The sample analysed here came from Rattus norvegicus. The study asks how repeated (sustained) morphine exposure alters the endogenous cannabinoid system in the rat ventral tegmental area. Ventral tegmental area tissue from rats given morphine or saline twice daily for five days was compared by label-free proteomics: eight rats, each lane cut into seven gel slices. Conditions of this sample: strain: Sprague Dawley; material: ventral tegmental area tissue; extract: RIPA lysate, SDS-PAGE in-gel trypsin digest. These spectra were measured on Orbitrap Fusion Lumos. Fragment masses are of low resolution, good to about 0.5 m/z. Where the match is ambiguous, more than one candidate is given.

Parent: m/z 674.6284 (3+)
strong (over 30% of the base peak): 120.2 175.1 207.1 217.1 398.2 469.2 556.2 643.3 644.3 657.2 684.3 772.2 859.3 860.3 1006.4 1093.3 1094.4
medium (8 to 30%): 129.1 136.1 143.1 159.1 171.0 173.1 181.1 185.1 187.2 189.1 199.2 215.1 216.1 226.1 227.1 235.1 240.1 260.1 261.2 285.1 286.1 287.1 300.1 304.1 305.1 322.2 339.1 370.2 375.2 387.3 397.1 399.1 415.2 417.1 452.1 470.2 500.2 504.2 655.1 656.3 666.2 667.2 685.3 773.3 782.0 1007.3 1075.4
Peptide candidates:
* SQSLT[Phospho]NAFSFSESSFFR (uncertain)
* SQS[Phospho]LTNAFSFSESSFFR (outside chance)
* SQSLTNAFS[Phospho]FSESSFFR (outside chance)
* S[Phospho]QSLTNAFSFSESSFFR (outside chance)
Positional isomers that this scan does not fully resolve.
Source protein: Synapsin-2 (Syn2, Q63537)
Location: 544-560
Fragment assignments (first sequence): y1 (175.1); y2 (322.2); y3 (469.2); y3^2 (235.1); y4 (556.2); y5 (643.3); y6 (772.2); y7 (859.3); y8 (1006.4); y9 (1093.3); b2 (216.1); y2-H2O (304.1); y3-NH3 (452.1); b3-H2O (285.1); b3-NH3 (286.1); b4-H2O (398.2); b7-H3PO4 (684.3); immonium F (120.2); y3 isotope (470.2); y5 isotope (644.3); b7-H3PO4 isotope (685.3); y6 isotope (773.3); y8 isotope (1007.3); y9 isotope (1094.4)